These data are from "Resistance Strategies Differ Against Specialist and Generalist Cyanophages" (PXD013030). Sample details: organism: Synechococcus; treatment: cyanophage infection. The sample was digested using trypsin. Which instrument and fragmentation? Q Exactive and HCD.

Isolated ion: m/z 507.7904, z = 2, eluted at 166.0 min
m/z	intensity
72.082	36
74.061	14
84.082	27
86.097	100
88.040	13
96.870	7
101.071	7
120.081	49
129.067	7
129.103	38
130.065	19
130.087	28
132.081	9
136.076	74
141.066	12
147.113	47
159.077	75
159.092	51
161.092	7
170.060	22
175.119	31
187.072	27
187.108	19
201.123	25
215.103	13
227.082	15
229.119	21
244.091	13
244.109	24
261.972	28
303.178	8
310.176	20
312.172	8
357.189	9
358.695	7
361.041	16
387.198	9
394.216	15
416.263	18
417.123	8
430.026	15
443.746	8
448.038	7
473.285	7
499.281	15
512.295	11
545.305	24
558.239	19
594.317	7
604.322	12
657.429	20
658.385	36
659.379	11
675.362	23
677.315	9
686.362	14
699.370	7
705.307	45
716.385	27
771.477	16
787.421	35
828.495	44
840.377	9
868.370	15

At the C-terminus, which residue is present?
Arginine, symbol R.

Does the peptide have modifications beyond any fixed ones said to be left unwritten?
No, none.

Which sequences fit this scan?
WGLLEIQR
Estimated confidence: 99%

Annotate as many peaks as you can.
m/z 175.119: y1 +R
m/z 303.178: y2 +Q
m/z 416.263: y3 +I
m/z 545.305: y4 +E
m/z 658.385: y5 +L
m/z 771.477: y6 +L
m/z 828.495: y7 +G
m/z 244.109: b2 +WG
m/z 357.189: b3 +L
m/z 499.281: precursor-NH3^2
m/z 86.097: L/I immonium
m/z 101.071: Q immonium
m/z 159.092: W immonium

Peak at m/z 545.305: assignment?
m/z 545.305 = y4; the last 4 residues (EIQR), charge 1+.

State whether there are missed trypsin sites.
Missed cleavages: none.